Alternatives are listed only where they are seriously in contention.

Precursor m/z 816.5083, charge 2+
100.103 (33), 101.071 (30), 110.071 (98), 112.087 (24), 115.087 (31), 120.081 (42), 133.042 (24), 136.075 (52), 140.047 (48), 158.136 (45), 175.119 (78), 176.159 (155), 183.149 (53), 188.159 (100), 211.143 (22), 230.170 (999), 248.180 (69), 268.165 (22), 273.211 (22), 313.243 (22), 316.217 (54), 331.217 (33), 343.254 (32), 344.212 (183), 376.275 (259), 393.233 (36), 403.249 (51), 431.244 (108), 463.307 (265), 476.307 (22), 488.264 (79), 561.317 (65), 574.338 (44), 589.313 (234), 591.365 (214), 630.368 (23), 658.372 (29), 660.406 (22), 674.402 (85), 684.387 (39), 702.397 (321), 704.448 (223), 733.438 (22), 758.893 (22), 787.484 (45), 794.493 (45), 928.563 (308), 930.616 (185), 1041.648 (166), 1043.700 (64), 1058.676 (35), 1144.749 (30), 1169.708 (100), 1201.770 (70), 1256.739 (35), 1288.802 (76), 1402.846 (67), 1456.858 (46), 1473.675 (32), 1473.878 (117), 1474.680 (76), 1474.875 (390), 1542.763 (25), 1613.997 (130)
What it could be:
1) (tmt)-NSGTIILLQSK(tmt) (almost certain, 99%)
Modifications: a TMT 6/10/11-plex tag on the N-terminus and a TMT 6/10/11-plex tag on K11 | Monoisotopic mass: 1631.0024 Da | Error: -0.2 ppm | Share of listed intensity explained: 66% | From protein: C2 domain-containing protein (NEMVEDRAFT_v1g241105, A7RW53) | Order taken from the database: none
Ion assignments:
m/z 101.071: imm(Q)
m/z 230.170: whole tag
m/z 316.217: a1
m/z 344.212: b1
m/z 376.275: y1
m/z 403.249: a2
m/z 431.244: b2
m/z 463.307: y2
m/z 488.264: b3
m/z 561.317: a4
m/z 574.338: y3-17
m/z 589.313: b4
m/z 591.365: y3
m/z 674.402: a5
m/z 684.387: b5-18
m/z 702.397: b5
m/z 704.448: y4
m/z 928.563: b7
m/z 930.616: y6
m/z 1041.648: b8
m/z 1043.700: y7
m/z 1144.749: y8
m/z 1169.708: b9
m/z 1201.770: y9
m/z 1256.739: b10
m/z 1288.802: y10

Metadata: The sample analysed here came from Nematostella vectensis. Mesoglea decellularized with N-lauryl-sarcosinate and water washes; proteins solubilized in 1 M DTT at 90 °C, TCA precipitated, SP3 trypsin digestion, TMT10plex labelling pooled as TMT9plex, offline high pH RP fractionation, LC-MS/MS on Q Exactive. The sample: material: decellularized mesoglea (extracellular matrix). Digestion protease: trypsin. Instrument | Q Exactive.